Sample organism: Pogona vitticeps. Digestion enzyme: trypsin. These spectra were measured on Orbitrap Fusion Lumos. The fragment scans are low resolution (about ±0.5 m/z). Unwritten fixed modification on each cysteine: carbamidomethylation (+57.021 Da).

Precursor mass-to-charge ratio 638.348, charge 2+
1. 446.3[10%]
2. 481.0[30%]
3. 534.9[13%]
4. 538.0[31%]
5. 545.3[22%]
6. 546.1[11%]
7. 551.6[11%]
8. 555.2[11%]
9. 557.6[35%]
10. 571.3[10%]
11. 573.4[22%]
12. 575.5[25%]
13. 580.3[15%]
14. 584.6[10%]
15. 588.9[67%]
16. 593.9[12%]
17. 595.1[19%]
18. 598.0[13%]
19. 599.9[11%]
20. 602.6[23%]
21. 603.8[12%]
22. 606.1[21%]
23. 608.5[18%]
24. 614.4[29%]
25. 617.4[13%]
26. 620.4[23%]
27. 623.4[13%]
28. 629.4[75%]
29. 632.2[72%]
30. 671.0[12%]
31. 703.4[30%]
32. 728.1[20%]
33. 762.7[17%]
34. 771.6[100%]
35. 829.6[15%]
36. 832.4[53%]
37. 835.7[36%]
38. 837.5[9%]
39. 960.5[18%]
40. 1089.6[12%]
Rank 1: VSEKEKETVAR
Estimated probability: 99%
Modified residues: none | Cleavages seen: 7 of 10 | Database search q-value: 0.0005 | Protein: Syntaxin-12 isoform X1 (STX12, A0ABM5ESS6) | Position in protein: 183-193 | Taxon: Pogona vitticeps | Order not shown by the fragments: T8-R11
Fragment ions: 629.4 prec-H2O++, 588.9 y10++, 832.4 y7, 703.4 y6, 481.0 y8++, 575.5 y5, 573.4 b5, 960.5 y8, 1089.6 y9, 555.2 b5-H2O, 446.3 y4